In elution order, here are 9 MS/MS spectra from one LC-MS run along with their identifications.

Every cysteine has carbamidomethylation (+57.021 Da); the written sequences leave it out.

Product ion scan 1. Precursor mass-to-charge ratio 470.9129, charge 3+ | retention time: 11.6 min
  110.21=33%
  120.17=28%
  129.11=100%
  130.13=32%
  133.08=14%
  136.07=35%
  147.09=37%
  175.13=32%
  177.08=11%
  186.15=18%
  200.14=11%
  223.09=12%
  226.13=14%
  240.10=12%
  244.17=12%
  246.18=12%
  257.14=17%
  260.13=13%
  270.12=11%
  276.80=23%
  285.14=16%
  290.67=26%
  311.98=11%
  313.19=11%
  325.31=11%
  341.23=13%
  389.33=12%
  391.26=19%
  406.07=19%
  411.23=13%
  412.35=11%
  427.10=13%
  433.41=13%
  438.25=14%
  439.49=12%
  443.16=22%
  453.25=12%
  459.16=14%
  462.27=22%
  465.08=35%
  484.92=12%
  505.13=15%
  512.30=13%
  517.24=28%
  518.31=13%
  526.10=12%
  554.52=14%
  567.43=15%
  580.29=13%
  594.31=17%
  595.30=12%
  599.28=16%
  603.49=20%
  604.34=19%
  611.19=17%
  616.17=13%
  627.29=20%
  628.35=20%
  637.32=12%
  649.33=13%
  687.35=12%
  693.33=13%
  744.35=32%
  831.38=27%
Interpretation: HFTGHSGGITQLR
How sure: 99%
Peak identities:
  110.21=33% [immonium H]
  120.17=28% [immonium F]
  129.11=100% [unassigned]
  130.13=32% [unassigned]
  133.08=14% [unassigned]
  136.07=35% [unassigned]
  147.09=37% [unassigned]
  175.13=32% [y1]
  177.08=11% [unassigned]
  186.15=18% [unassigned]
  200.14=11% [unassigned]
  223.09=12% [unassigned]
  226.13=14% [unassigned]
  240.10=12% [unassigned]
  244.17=12% [unassigned]
  246.18=12% [unassigned]
  257.14=17% [unassigned]
  260.13=13% [unassigned]
  270.12=11% [y2-H2O]
  276.80=23% [unassigned]
  285.14=16% [b2]
  290.67=26% [b5(2+)]
  311.98=11% [unassigned]
  313.19=11% [unassigned]
  325.31=11% [unassigned]
  341.23=13% [unassigned]
  389.33=12% [unassigned]
  391.26=19% [b8(2+)]
  406.07=19% [unassigned]
  411.23=13% [unassigned]
  412.35=11% [unassigned]
  427.10=13% [unassigned]
  433.41=13% [unassigned]
  438.25=14% [unassigned]
  439.49=12% [unassigned]
  443.16=22% [b4]
  453.25=12% [unassigned]
  459.16=14% [unassigned]
  462.27=22% [unassigned]
  465.08=35% [precursor-H2O(3+)]
  484.92=12% [y9(2+)]
  505.13=15% [unassigned]
  512.30=13% [unassigned]
  517.24=28% [y4]
  518.31=13% [y4 M+1]
  526.10=12% [unassigned]
  554.52=14% [unassigned]
  567.43=15% [unassigned]
  580.29=13% [b5]
  594.31=17% [unassigned]
  595.30=12% [unassigned]
  599.28=16% [unassigned]
  603.49=20% [unassigned]
  604.34=19% [unassigned]
  611.19=17% [unassigned]
  616.17=13% [unassigned]
  627.29=20% [unassigned]
  628.35=20% [unassigned]
  637.32=12% [y12(2+)]
  649.33=13% [unassigned]
  687.35=12% [y6]
  693.33=13% [unassigned]
  744.35=32% [y7]
  831.38=27% [y8]

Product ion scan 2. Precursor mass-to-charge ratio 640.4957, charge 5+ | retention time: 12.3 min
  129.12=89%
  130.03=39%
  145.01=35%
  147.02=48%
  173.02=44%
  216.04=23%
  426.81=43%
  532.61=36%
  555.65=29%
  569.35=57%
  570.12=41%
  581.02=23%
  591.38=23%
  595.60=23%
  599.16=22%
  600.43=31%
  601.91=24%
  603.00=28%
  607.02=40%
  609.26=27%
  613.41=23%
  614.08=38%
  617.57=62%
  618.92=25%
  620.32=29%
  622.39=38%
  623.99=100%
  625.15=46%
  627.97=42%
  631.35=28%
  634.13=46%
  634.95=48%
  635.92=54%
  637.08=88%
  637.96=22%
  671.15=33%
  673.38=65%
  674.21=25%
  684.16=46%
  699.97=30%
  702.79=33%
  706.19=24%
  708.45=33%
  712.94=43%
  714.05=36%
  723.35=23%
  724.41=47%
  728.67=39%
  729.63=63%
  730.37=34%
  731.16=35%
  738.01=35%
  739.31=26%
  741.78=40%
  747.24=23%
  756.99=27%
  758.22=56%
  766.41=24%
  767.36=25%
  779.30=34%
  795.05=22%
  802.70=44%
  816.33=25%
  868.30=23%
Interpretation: DGDDDEKHM[+15.9949]TEADQHLVHQEARPPGVGAK
How sure: 98%
Peak identities:
  129.12=89% [unassigned]
  130.03=39% [unassigned]
  145.01=35% [a2]
  147.02=48% [y1]
  173.02=44% [b2]
  216.04=23% [y5(2+)]
  426.81=43% [unassigned]
  532.61=36% [unassigned]
  555.65=29% [unassigned]
  569.35=57% [unassigned]
  570.12=41% [unassigned]
  581.02=23% [b15(3+) or b10(2+)]
  591.38=23% [unassigned]
  595.60=23% [unassigned]
  599.16=22% [unassigned]
  600.43=31% [unassigned]
  601.91=24% [unassigned]
  603.00=28% [unassigned]
  607.02=40% [unassigned]
  609.26=27% [unassigned]
  613.41=23% [unassigned]
  614.08=38% [unassigned]
  617.57=62% [unassigned]
  618.92=25% [unassigned]
  620.32=29% [unassigned]
  622.39=38% [unassigned]
  623.99=100% [unassigned]
  625.15=46% [unassigned]
  627.97=42% [unassigned]
  631.35=28% [unassigned]
  634.13=46% [unassigned]
  634.95=48% [unassigned]
  635.92=54% [unassigned]
  637.08=88% [precursor-H2O(5+)]
  637.96=22% [unassigned]
  671.15=33% [unassigned]
  673.38=65% [unassigned]
  674.21=25% [unassigned]
  684.16=46% [unassigned]
  699.97=30% [unassigned]
  702.79=33% [unassigned]
  706.19=24% [unassigned]
  708.45=33% [unassigned]
  712.94=43% [unassigned]
  714.05=36% [unassigned]
  723.35=23% [unassigned]
  724.41=47% [unassigned]
  728.67=39% [unassigned]
  729.63=63% [unassigned]
  730.37=34% [y14(2+)]
  731.16=35% [unassigned]
  738.01=35% [unassigned]
  739.31=26% [unassigned]
  741.78=40% [unassigned]
  747.24=23% [a7]
  756.99=27% [unassigned]
  758.22=56% [unassigned]
  766.41=24% [unassigned]
  767.36=25% [unassigned]
  779.30=34% [unassigned]
  795.05=22% [unassigned]
  802.70=44% [unassigned]
  816.33=25% [unassigned]
  868.30=23% [unassigned]

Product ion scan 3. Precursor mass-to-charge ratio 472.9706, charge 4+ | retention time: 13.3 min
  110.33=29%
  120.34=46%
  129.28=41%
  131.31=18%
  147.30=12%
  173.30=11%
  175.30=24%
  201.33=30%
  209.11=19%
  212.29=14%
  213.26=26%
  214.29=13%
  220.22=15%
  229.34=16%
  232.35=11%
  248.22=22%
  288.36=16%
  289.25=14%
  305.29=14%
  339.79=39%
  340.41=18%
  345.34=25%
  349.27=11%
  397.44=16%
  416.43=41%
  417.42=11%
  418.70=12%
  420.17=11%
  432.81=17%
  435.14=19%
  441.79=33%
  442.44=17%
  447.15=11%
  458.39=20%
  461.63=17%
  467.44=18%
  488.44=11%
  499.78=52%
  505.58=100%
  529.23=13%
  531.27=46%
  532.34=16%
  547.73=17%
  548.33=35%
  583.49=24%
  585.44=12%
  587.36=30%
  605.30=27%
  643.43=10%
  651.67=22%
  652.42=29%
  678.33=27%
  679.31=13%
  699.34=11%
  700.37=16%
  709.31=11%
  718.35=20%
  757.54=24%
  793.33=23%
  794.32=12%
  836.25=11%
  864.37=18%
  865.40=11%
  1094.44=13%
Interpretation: SCGAPNHATEADFDKIR
How sure: 99%
Peak identities:
  110.33=29% [immonium H]
  120.34=46% [immonium F]
  129.28=41% [unassigned]
  131.31=18% [unassigned]
  147.30=12% [unassigned]
  173.30=11% [unassigned]
  175.30=24% [y1]
  201.33=30% [unassigned]
  209.11=19% [unassigned]
  212.29=14% [unassigned]
  213.26=26% [unassigned]
  214.29=13% [unassigned]
  220.22=15% [a2]
  229.34=16% [unassigned]
  232.35=11% [unassigned]
  248.22=22% [b2]
  288.36=16% [y2]
  289.25=14% [unassigned]
  305.29=14% [b3]
  339.79=39% [y5(2+)]
  340.41=18% [unassigned]
  345.34=25% [unassigned]
  349.27=11% [unassigned]
  397.44=16% [y6(2+)]
  416.43=41% [y3]
  417.42=11% [y3 M+1]
  418.70=12% [unassigned]
  420.17=11% [unassigned]
  432.81=17% [y7(2+)]
  435.14=19% [unassigned]
  441.79=33% [unassigned]
  442.44=17% [unassigned]
  447.15=11% [unassigned]
  458.39=20% [unassigned]
  461.63=17% [unassigned]
  467.44=18% [unassigned]
  488.44=11% [unassigned]
  499.78=52% [unassigned]
  505.58=100% [y13(3+)]
  529.23=13% [unassigned]
  531.27=46% [y4]
  532.34=16% [y4 M+1]
  547.73=17% [unassigned]
  548.33=35% [unassigned]
  583.49=24% [y10(2+)]
  585.44=12% [unassigned]
  587.36=30% [b6]
  605.30=27% [unassigned]
  643.43=10% [unassigned]
  651.67=22% [unassigned]
  652.42=29% [unassigned]
  678.33=27% [y5]
  679.31=13% [y5 M+1]
  699.34=11% [unassigned]
  700.37=16% [unassigned]
  709.31=11% [y12(2+)]
  718.35=20% [unassigned]
  757.54=24% [y13(2+)]
  793.33=23% [y14(2+) or y6]
  794.32=12% [unassigned]
  836.25=11% [unassigned]
  864.37=18% [unassigned]
  865.40=11% [unassigned]
  1094.44=13% [unassigned]

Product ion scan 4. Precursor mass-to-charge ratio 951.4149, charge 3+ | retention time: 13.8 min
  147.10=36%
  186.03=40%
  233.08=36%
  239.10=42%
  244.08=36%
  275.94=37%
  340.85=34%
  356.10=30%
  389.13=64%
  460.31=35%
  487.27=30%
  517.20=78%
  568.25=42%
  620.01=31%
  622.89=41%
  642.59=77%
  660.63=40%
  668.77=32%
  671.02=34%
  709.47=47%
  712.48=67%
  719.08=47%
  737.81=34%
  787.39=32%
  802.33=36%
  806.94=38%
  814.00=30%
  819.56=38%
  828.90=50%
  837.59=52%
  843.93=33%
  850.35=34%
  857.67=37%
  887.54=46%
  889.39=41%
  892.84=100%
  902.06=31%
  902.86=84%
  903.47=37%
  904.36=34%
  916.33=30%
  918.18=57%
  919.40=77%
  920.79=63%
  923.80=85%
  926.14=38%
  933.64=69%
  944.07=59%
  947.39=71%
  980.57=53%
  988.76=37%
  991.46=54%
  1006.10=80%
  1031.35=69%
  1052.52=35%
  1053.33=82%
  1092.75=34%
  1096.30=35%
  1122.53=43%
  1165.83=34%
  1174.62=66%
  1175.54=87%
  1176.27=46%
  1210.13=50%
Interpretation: SSSATADEGAENAEDAAEDAGEKEGAGGKK
How sure: 90%
Peak identities:
  147.10=36% [y1 or a2]
  186.03=40% [unassigned]
  233.08=36% [unassigned]
  239.10=42% [unassigned]
  244.08=36% [unassigned]
  275.94=37% [unassigned]
  340.85=34% [unassigned]
  356.10=30% [unassigned]
  389.13=64% [y4]
  460.31=35% [y5]
  487.27=30% [b6-H2O]
  517.20=78% [y6]
  568.25=42% [unassigned]
  620.01=31% [b7]
  622.89=41% [unassigned]
  642.59=77% [unassigned]
  660.63=40% [unassigned]
  668.77=32% [unassigned]
  671.02=34% [unassigned]
  709.47=47% [y15(2+)]
  712.48=67% [unassigned]
  719.08=47% [unassigned]
  737.81=34% [unassigned]
  787.39=32% [unassigned]
  802.33=36% [unassigned]
  806.94=38% [unassigned]
  814.00=30% [unassigned]
  819.56=38% [unassigned]
  828.90=50% [unassigned]
  837.59=52% [unassigned]
  843.93=33% [unassigned]
  850.35=34% [unassigned]
  857.67=37% [unassigned]
  887.54=46% [unassigned]
  889.39=41% [unassigned]
  892.84=100% [unassigned]
  902.06=31% [unassigned]
  902.86=84% [unassigned]
  903.47=37% [y9]
  904.36=34% [unassigned]
  916.33=30% [unassigned]
  918.18=57% [unassigned]
  919.40=77% [unassigned]
  920.79=63% [unassigned]
  923.80=85% [y19(2+)]
  926.14=38% [unassigned]
  933.64=69% [unassigned]
  944.07=59% [unassigned]
  947.39=71% [unassigned]
  980.57=53% [unassigned]
  988.76=37% [y20(2+)]
  991.46=54% [unassigned]
  1006.10=80% [unassigned]
  1031.35=69% [y11]
  1052.52=35% [y22(2+)]
  1053.33=82% [unassigned]
  1092.75=34% [unassigned]
  1096.30=35% [unassigned]
  1122.53=43% [unassigned]
  1165.83=34% [unassigned]
  1174.62=66% [y24(2+)]
  1175.54=87% [unassigned]
  1176.27=46% [unassigned]
  1210.13=50% [y25(2+)]

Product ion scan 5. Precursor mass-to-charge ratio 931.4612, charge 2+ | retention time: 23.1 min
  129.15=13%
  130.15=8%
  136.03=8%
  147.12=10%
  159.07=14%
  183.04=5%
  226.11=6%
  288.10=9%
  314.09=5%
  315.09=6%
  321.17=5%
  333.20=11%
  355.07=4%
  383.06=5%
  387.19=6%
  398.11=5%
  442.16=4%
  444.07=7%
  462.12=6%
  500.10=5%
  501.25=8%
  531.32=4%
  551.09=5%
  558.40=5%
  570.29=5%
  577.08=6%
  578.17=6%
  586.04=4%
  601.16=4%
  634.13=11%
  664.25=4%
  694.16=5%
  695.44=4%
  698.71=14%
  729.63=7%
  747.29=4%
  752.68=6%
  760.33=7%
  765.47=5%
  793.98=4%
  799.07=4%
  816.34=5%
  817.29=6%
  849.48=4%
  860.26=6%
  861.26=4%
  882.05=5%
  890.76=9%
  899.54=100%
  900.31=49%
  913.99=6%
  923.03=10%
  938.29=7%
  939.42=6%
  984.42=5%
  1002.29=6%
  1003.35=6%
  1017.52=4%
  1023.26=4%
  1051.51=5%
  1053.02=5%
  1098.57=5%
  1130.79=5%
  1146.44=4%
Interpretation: RM[+15.9949]GQVVEADILGDEWK
How sure: 99%
Peak identities:
  129.15=13% [a1]
  130.15=8% [unassigned]
  136.03=8% [unassigned]
  147.12=10% [y1]
  159.07=14% [immonium W]
  183.04=5% [unassigned]
  226.11=6% [unassigned]
  288.10=9% [unassigned]
  314.09=5% [unassigned]
  315.09=6% [y2-H2O]
  321.17=5% [unassigned]
  333.20=11% [y2 or a3]
  355.07=4% [unassigned]
  383.06=5% [unassigned]
  387.19=6% [unassigned]
  398.11=5% [unassigned]
  442.16=4% [unassigned]
  444.07=7% [unassigned]
  462.12=6% [y3]
  500.10=5% [unassigned]
  501.25=8% [unassigned]
  531.32=4% [unassigned]
  551.09=5% [unassigned]
  558.40=5% [unassigned]
  570.29=5% [b5-H2O]
  577.08=6% [y4]
  578.17=6% [unassigned]
  586.04=4% [unassigned]
  601.16=4% [unassigned]
  634.13=11% [y5]
  664.25=4% [unassigned]
  694.16=5% [unassigned]
  695.44=4% [unassigned]
  698.71=14% [unassigned]
  729.63=7% [unassigned]
  747.29=4% [y6]
  752.68=6% [unassigned]
  760.33=7% [unassigned]
  765.47=5% [unassigned]
  793.98=4% [unassigned]
  799.07=4% [unassigned]
  816.34=5% [b7]
  817.29=6% [unassigned]
  849.48=4% [unassigned]
  860.26=6% [y7]
  861.26=4% [y7 M+1]
  882.05=5% [unassigned]
  890.76=9% [unassigned]
  899.54=100% [unassigned]
  900.31=49% [unassigned]
  913.99=6% [unassigned]
  923.03=10% [unassigned]
  938.29=7% [unassigned]
  939.42=6% [unassigned]
  984.42=5% [b9-H2O]
  1002.29=6% [b9]
  1003.35=6% [unassigned]
  1017.52=4% [unassigned]
  1023.26=4% [unassigned]
  1051.51=5% [unassigned]
  1053.02=5% [unassigned]
  1098.57=5% [unassigned]
  1130.79=5% [unassigned]
  1146.44=4% [unassigned]

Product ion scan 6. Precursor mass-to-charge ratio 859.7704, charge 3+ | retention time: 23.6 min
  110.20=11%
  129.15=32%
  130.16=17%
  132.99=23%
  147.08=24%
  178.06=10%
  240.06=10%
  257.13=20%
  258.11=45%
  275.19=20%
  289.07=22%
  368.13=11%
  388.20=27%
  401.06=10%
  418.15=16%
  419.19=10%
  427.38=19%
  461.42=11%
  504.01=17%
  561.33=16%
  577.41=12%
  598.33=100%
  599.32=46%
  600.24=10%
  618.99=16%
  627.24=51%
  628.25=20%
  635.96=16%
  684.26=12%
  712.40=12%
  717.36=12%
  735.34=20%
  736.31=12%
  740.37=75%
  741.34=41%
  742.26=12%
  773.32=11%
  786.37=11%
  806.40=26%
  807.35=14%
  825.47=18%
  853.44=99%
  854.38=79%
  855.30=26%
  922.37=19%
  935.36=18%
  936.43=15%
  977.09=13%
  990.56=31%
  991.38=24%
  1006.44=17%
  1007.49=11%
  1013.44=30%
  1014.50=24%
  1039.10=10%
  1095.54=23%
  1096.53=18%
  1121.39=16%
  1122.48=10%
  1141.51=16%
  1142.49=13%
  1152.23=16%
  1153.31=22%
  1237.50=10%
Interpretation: LRDIEILCQEADDAEAHPIIQK
How sure: 99%
Peak identities:
  110.20=11% [unassigned]
  129.15=32% [unassigned]
  130.16=17% [unassigned]
  132.99=23% [unassigned]
  147.08=24% [y1]
  178.06=10% [unassigned]
  240.06=10% [unassigned]
  257.13=20% [y2-H2O]
  258.11=45% [y2-NH3]
  275.19=20% [y2]
  289.07=22% [unassigned]
  368.13=11% [b3-NH3 or y6(2+)]
  388.20=27% [y3]
  401.06=10% [unassigned]
  418.15=16% [unassigned]
  419.19=10% [unassigned]
  427.38=19% [b7(2+)]
  461.42=11% [unassigned]
  504.01=17% [unassigned]
  561.33=16% [y10(2+)]
  577.41=12% [unassigned]
  598.33=100% [y5]
  599.32=46% [y5 M+1]
  600.24=10% [unassigned]
  618.99=16% [y11(2+)]
  627.24=51% [b5]
  628.25=20% [b5 M+1]
  635.96=16% [b10(2+)]
  684.26=12% [unassigned]
  712.40=12% [a6]
  717.36=12% [y6-H2O]
  735.34=20% [y6]
  736.31=12% [y6 M+1]
  740.37=75% [b6]
  741.34=41% [b6 M+1]
  742.26=12% [unassigned]
  773.32=11% [unassigned]
  786.37=11% [b13(2+)]
  806.40=26% [y7]
  807.35=14% [y7 M+1]
  825.47=18% [a7]
  853.44=99% [b7]
  854.38=79% [unassigned]
  855.30=26% [unassigned]
  922.37=19% [b16(2+)]
  935.36=18% [y8]
  936.43=15% [unassigned]
  977.09=13% [unassigned]
  990.56=31% [b17(2+)]
  991.38=24% [unassigned]
  1006.44=17% [y9]
  1007.49=11% [y9 M+1]
  1013.44=30% [b8]
  1014.50=24% [b8 M+1]
  1039.10=10% [b18(2+)]
  1095.54=23% [b19(2+)]
  1096.53=18% [unassigned]
  1121.39=16% [y10]
  1122.48=10% [y10 M+1]
  1141.51=16% [b9]
  1142.49=13% [b9 M+1]
  1152.23=16% [b20(2+)]
  1153.31=22% [unassigned]
  1237.50=10% [unassigned]

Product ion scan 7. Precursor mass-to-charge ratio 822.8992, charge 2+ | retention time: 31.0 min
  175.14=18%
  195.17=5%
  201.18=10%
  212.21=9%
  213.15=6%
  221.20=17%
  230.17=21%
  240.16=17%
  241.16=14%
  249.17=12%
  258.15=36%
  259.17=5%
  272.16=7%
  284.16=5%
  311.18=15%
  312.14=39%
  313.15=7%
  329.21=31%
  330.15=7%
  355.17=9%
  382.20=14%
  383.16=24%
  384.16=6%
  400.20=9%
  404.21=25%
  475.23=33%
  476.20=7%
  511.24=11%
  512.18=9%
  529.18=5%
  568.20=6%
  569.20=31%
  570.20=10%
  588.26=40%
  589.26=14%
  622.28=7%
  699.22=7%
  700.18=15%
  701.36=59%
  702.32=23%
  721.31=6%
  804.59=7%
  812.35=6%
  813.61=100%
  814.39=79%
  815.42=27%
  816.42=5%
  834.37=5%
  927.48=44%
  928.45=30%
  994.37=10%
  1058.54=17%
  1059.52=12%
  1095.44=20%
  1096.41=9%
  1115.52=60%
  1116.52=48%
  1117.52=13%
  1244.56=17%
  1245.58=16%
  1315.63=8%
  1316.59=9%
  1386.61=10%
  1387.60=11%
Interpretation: TFMGITCLVQMSTR
How sure: 99%
Peak identities:
  175.14=18% [y1]
  195.17=5% [unassigned]
  201.18=10% [unassigned]
  212.21=9% [unassigned]
  213.15=6% [unassigned]
  221.20=17% [a2]
  230.17=21% [unassigned]
  240.16=17% [unassigned]
  241.16=14% [unassigned]
  249.17=12% [b2]
  258.15=36% [y2-H2O]
  259.17=5% [unassigned]
  272.16=7% [unassigned]
  284.16=5% [unassigned]
  311.18=15% [unassigned]
  312.14=39% [unassigned]
  313.15=7% [unassigned]
  329.21=31% [unassigned]
  330.15=7% [unassigned]
  355.17=9% [unassigned]
  382.20=14% [unassigned]
  383.16=24% [unassigned]
  384.16=6% [unassigned]
  400.20=9% [unassigned]
  404.21=25% [unassigned]
  475.23=33% [unassigned]
  476.20=7% [unassigned]
  511.24=11% [unassigned]
  512.18=9% [unassigned]
  529.18=5% [unassigned]
  568.20=6% [unassigned]
  569.20=31% [unassigned]
  570.20=10% [unassigned]
  588.26=40% [unassigned]
  589.26=14% [unassigned]
  622.28=7% [y5]
  699.22=7% [y12(2+)]
  700.18=15% [unassigned]
  701.36=59% [unassigned]
  702.32=23% [unassigned]
  721.31=6% [y6]
  804.59=7% [unassigned]
  812.35=6% [unassigned]
  813.61=100% [precursor-H2O(2+)]
  814.39=79% [unassigned]
  815.42=27% [unassigned]
  816.42=5% [unassigned]
  834.37=5% [y7]
  927.48=44% [unassigned]
  928.45=30% [unassigned]
  994.37=10% [y8]
  1058.54=17% [unassigned]
  1059.52=12% [unassigned]
  1095.44=20% [y9]
  1096.41=9% [y9 M+1]
  1115.52=60% [unassigned]
  1116.52=48% [unassigned]
  1117.52=13% [unassigned]
  1244.56=17% [unassigned]
  1245.58=16% [unassigned]
  1315.63=8% [unassigned]
  1316.59=9% [unassigned]
  1386.61=10% [unassigned]
  1387.60=11% [unassigned]

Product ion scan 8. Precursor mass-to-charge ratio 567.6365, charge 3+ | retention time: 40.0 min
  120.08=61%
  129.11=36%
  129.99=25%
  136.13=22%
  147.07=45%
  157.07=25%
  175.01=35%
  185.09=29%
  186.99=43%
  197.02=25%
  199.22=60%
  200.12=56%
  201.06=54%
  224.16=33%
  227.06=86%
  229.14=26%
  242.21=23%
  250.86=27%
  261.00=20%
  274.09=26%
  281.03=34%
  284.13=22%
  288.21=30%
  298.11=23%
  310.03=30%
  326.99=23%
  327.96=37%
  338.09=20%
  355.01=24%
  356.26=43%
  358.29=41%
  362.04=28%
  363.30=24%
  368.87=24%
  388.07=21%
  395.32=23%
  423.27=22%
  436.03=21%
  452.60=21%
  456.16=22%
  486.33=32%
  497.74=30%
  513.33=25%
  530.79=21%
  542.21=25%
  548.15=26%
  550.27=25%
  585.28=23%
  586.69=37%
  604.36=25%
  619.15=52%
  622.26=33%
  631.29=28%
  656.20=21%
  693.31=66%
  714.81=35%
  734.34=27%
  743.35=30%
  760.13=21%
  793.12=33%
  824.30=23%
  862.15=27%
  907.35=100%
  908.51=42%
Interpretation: DLELLAAIEEEINTK
How sure: 90%
Peak identities:
  120.08=61% [unassigned]
  129.11=36% [y1-H2O]
  129.99=25% [unassigned]
  136.13=22% [unassigned]
  147.07=45% [y1]
  157.07=25% [unassigned]
  175.01=35% [unassigned]
  185.09=29% [unassigned]
  186.99=43% [unassigned]
  197.02=25% [unassigned]
  199.22=60% [unassigned]
  200.12=56% [unassigned]
  201.06=54% [unassigned]
  224.16=33% [unassigned]
  227.06=86% [unassigned]
  229.14=26% [b2]
  242.21=23% [unassigned]
  250.86=27% [unassigned]
  261.00=20% [unassigned]
  274.09=26% [unassigned]
  281.03=34% [unassigned]
  284.13=22% [unassigned]
  288.21=30% [unassigned]
  298.11=23% [unassigned]
  310.03=30% [unassigned]
  326.99=23% [unassigned]
  327.96=37% [unassigned]
  338.09=20% [unassigned]
  355.01=24% [unassigned]
  356.26=43% [unassigned]
  358.29=41% [b3]
  362.04=28% [y3]
  363.30=24% [unassigned]
  368.87=24% [unassigned]
  388.07=21% [unassigned]
  395.32=23% [unassigned]
  423.27=22% [unassigned]
  436.03=21% [unassigned]
  452.60=21% [unassigned]
  456.16=22% [unassigned]
  486.33=32% [unassigned]
  497.74=30% [unassigned]
  513.33=25% [unassigned]
  530.79=21% [unassigned]
  542.21=25% [unassigned]
  548.15=26% [unassigned]
  550.27=25% [unassigned]
  585.28=23% [unassigned]
  586.69=37% [unassigned]
  604.36=25% [y5]
  619.15=52% [unassigned]
  622.26=33% [unassigned]
  631.29=28% [unassigned]
  656.20=21% [unassigned]
  693.31=66% [unassigned]
  714.81=35% [unassigned]
  734.34=27% [unassigned]
  743.35=30% [unassigned]
  760.13=21% [unassigned]
  793.12=33% [unassigned]
  824.30=23% [unassigned]
  862.15=27% [unassigned]
  907.35=100% [unassigned]
  908.51=42% [unassigned]

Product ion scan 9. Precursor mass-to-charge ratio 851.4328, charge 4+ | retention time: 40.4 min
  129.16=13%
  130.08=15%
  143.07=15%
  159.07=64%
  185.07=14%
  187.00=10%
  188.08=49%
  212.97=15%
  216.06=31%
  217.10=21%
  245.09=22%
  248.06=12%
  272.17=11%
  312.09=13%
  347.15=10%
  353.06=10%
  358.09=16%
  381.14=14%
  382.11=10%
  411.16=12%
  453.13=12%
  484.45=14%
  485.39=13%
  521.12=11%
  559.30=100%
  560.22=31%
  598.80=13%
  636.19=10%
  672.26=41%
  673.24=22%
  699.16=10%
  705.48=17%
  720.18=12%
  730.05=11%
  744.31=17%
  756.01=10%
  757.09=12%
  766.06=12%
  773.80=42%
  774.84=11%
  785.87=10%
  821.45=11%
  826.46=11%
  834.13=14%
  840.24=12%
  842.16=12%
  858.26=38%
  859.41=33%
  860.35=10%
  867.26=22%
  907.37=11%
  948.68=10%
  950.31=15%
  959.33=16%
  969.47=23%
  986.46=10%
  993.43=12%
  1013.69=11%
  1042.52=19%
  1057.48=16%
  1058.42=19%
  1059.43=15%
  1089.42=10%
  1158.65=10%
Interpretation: NTPFLYDLVM[+15.9949]THALEWPSLTAQWLPDVTK
How sure: 90%
Peak identities:
  129.16=13% [unassigned]
  130.08=15% [y1-NH3]
  143.07=15% [unassigned]
  159.07=64% [immonium W]
  185.07=14% [unassigned]
  187.00=10% [unassigned]
  188.08=49% [a2]
  212.97=15% [unassigned]
  216.06=31% [b2]
  217.10=21% [unassigned]
  245.09=22% [unassigned]
  248.06=12% [y2]
  272.17=11% [unassigned]
  312.09=13% [unassigned]
  347.15=10% [y3]
  353.06=10% [unassigned]
  358.09=16% [unassigned]
  381.14=14% [unassigned]
  382.11=10% [unassigned]
  411.16=12% [unassigned]
  453.13=12% [unassigned]
  484.45=14% [unassigned]
  485.39=13% [unassigned]
  521.12=11% [unassigned]
  559.30=100% [y5]
  560.22=31% [y5 M+1]
  598.80=13% [unassigned]
  636.19=10% [unassigned]
  672.26=41% [y6]
  673.24=22% [y6 M+1]
  699.16=10% [unassigned]
  705.48=17% [unassigned]
  720.18=12% [unassigned]
  730.05=11% [unassigned]
  744.31=17% [unassigned]
  756.01=10% [unassigned]
  757.09=12% [unassigned]
  766.06=12% [unassigned]
  773.80=42% [unassigned]
  774.84=11% [unassigned]
  785.87=10% [unassigned]
  821.45=11% [y14(2+)]
  826.46=11% [unassigned]
  834.13=14% [unassigned]
  840.24=12% [unassigned]
  842.16=12% [unassigned]
  858.26=38% [y7]
  859.41=33% [unassigned]
  860.35=10% [unassigned]
  867.26=22% [unassigned]
  907.37=11% [unassigned]
  948.68=10% [unassigned]
  950.31=15% [unassigned]
  959.33=16% [unassigned]
  969.47=23% [unassigned]
  986.46=10% [y8]
  993.43=12% [unassigned]
  1013.69=11% [unassigned]
  1042.52=19% [unassigned]
  1057.48=16% [y9]
  1058.42=19% [unassigned]
  1059.43=15% [unassigned]
  1089.42=10% [unassigned]
  1158.65=10% [y10]

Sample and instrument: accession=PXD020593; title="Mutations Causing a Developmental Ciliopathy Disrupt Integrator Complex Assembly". The study's record names Drosophila melanogaster and Homo sapiens. Experimental condition: strain: S2. Protease used: trypsin. Mass spectrometer: Orbitrap Fusion. Expect fragment mass errors of up to 0.5 m/z.